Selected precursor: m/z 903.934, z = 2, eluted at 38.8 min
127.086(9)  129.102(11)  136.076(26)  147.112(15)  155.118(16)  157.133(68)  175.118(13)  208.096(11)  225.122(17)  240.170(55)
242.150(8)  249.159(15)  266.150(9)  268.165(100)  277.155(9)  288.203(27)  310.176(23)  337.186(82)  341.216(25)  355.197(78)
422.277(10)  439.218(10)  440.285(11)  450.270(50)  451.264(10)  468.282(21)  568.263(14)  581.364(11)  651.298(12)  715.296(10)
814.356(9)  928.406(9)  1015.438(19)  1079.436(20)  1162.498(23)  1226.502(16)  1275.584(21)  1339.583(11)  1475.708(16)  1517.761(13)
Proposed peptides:
- [Delta:H(2)C(2)]-LQSILFSNYM[Oxidation]EEYK, 90%
Modified residues: an acetaldehyde adduct on the N-terminus and oxidation on M10; Theoretical neutral mass: 1805.8546 Da; Intensity explained: 72%; Backbone bonds with an ion: 10 of 13; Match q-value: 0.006; From protein: Histone-lysine N-methyltransferase, H3 lysine-79 specific (DOT1, Q04089); Residues: 239-252; Species: Saccharomyces cerevisiae; Measured neutral mass: 1805.853 Da; Order taken from the database: L1-Q2, S7-Y9
Peaks accounted for: 147.112 (y1), 310.176 (y2), 439.218 (y3), 568.263 (y4), 715.296 (y5), 1079.436 (y8), 1226.502 (y9), 1339.583 (y10), 268.165 (b2), 355.197 (b3), 468.282 (b4), 581.364 (b5), 129.102 (y1-18), 651.298 (y5-64), 814.356 (y6-64), 928.406 (y7-64), 1015.438 (y8-64), 1162.498 (y9-64), 1275.584 (y10-64), 1475.708 (y12-64), 337.186 (b3-18), 450.270 (b4-18), 240.170 (a2), 440.285 (a4), 136.076 (imm. Y)

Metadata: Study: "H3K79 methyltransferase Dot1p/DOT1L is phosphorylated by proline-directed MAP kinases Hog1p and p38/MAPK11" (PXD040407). The sample was sourced from Saccharomyces cerevisiae. Peptides analysed by nano-LC-MS/MS with HCD on an Orbitrap (Q Exactive). The sample: material: purified Dot1p protein (gel band). Cleavage enzyme: trypsin. The spectra were recorded on Q Exactive HF.